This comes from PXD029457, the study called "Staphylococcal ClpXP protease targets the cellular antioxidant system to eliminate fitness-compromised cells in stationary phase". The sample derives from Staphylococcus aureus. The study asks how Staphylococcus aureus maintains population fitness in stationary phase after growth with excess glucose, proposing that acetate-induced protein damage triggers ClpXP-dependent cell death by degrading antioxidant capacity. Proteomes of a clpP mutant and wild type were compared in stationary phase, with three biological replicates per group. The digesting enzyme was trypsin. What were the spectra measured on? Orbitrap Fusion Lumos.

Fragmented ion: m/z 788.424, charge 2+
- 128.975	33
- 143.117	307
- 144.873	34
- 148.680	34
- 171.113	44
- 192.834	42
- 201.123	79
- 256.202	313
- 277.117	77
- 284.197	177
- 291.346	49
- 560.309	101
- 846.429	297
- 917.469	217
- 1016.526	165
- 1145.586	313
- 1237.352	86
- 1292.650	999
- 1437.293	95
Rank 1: [Carbamidomethyl]-ILFEVAGVSEEVAR [long shot]
Measured neutral mass: 1574.833 Da
Identified fragments: 143.117: a1, 171.113: b1, 256.202: a2, 277.117: internal-FE, 284.197: b2, 560.309: b4, 846.429: y8, 917.469: y9, 1145.586: y11, 1292.650: y12